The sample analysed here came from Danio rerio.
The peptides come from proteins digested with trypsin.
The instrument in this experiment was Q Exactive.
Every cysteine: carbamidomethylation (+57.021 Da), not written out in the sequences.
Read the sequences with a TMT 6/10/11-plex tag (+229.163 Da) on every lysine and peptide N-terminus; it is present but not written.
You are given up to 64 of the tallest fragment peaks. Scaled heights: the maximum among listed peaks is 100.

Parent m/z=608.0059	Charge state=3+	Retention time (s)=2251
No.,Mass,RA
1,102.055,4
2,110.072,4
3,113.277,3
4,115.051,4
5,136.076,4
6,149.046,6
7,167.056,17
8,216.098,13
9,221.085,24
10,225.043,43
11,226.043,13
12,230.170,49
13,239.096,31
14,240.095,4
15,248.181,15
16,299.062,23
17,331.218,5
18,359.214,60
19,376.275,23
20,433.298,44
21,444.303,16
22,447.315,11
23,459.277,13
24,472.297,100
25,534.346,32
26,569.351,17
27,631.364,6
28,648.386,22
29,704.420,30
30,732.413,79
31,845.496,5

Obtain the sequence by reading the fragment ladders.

In neutral form, the 3+ precursor at m/z 608.0059 has a mass of 1820.996 Da.

y ladder from the C-terminus, baseline water + proton = 19.018:
y1 376.275: +357.257 = K(+229.16)
y2 433.298: +57.023 = G
y3 534.346: +101.048 = T
y4 648.386: +114.040 = N
Final y -> MH+: 1173.62 = an unassigned stretch

Start at 1.007 (a proton) and follow the b series from the N-terminus:
b1 359.214: +358.207 = E with the terminal +229.16
b2 472.297: +113.083 = L/I
b3 569.351: +97.054 = P
b4 732.413: +163.062 = Y
b5 845.496: +113.083 = L/I

Across the two ladders, b 845.496 to the complement of y 648.386: 329.13 = an unassigned stretch

What the steps support is ELPYL[329.13 Da]NTGK; they leave the rest open. L is written for L/I.

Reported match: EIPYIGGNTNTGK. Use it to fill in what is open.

329.13: GGNT, 329.134 by calculation
Calculated mass 1821.004 Da; observed 1820.996 Da.

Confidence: 99%
Interpreted peaks: {"imm. E": 102.055, "GG internal": 115.051, "imm. Y": 136.076, "NT internal": 216.098, "intact tag": 230.170, "a1": 331.218, "b1": 359.214, "y1": 376.275, "y2": 433.298, "a2": 444.303, "b2": 472.297, "y3": 534.346, "b3": 569.351, "y4-NH3": 631.364, "y4": 648.386, "a4": 704.420, "b4": 732.413, "b5": 845.496}